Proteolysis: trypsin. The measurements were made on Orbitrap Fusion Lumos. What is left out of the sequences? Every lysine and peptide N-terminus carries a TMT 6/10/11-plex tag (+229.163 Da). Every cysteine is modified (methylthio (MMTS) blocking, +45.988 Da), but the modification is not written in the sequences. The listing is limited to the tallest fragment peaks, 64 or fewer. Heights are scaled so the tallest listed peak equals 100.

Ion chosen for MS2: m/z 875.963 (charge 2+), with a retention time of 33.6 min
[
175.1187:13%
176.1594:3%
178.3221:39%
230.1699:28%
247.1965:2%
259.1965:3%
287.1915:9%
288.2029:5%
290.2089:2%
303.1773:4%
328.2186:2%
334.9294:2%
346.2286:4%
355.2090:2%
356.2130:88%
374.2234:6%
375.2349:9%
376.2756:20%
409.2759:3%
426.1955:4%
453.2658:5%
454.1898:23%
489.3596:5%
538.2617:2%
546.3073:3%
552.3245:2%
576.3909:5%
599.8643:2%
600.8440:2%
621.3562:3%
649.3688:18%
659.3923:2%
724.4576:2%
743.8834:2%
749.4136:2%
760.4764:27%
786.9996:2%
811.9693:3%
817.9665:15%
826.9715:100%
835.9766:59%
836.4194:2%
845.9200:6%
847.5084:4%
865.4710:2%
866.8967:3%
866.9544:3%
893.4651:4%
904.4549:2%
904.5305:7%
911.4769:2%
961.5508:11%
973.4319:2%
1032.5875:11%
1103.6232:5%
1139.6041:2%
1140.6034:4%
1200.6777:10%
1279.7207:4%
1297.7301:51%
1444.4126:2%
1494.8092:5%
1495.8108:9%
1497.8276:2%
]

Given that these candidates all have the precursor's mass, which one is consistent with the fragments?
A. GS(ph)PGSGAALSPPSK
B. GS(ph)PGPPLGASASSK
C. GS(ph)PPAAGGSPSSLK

C, GS(ph)PPAAGGSPSSLK. Matches among the b and y ions: 7 for A, 7 for B and 15 for C.

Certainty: high
Labelled peaks: 376.2756 -> y1 +K, 489.3596 -> y2 +L, 576.3909 -> y3 +S, 760.4764 -> y5 +PS, 847.5084 -> y6 +S, 904.5305 -> y7 +G, 961.5508 -> y8 +G, 1032.5875 -> y9 +A, 1103.6232 -> y10 +A, 1200.6777 -> y11 +P, 600.8440 -> y11^2, 1297.7301 -> y12 +P, 649.3688 -> y12^2, 287.1915 -> b1 +G, 454.1898 -> b2 +S(ph), 1279.7207 -> y12-18, 356.2130 -> b2-98, 453.2658 -> b3-98, 621.3562 -> b5-98, 749.4136 -> b7-98, 893.4651 -> b9-98, 973.4319 -> b9-18, 259.1965 -> a1, 426.1955 -> a2, 826.9715 -> precursor-98^2, 866.9544 -> precursor-18^2, 230.1699 -> cleaved tag